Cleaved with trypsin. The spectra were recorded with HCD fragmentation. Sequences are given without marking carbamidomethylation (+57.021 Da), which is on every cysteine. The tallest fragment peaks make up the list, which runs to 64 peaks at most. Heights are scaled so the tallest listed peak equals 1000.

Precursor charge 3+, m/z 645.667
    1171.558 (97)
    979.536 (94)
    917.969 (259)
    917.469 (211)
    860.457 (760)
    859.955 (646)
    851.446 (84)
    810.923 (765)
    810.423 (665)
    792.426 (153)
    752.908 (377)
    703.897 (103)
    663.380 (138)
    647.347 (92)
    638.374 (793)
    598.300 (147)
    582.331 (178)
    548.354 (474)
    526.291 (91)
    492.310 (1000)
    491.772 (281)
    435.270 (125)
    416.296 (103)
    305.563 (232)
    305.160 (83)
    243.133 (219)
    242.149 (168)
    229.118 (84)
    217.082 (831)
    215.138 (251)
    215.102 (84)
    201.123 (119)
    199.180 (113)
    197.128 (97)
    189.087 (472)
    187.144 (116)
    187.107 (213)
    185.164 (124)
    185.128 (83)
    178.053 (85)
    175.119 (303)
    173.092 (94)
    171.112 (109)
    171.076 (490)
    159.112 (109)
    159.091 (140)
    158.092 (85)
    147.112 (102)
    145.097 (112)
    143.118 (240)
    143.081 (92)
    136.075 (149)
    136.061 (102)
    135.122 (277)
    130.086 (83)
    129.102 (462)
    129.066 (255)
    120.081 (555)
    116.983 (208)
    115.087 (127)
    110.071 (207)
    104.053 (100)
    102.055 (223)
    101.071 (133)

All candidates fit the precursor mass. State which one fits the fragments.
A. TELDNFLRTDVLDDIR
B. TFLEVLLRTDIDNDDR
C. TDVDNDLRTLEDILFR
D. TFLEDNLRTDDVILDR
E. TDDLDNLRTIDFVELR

Final answer: C, TDVDNDLRTLEDILFR. b and y ions that find a matching peak: 2 for A, 2 for B, 11 for C, 2 for D and 5 for E.

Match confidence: secure, 99%
Annotated peaks: 175.119 = y1 +R; 435.270 = y3 +LF; 548.354 = y4 +I; 663.380 = y5 +D; 792.426 = y6 +E; 638.374 = y10++; 752.908 = y12++ +ND; 810.423 = y13++ +D; 859.955 = y14++ +V; 917.469 = y15++ +D; 217.082 = b2 +TD; 158.092 = y1-NH3; 305.160 = y2-NH3; 851.446 = y14-NH3++; 189.087 = a2; 102.055 = Imm-E; 120.081 = Imm-F; 810.923 = y13++ iso1; 860.457 = y14++ iso1; 917.969 = y15++ iso1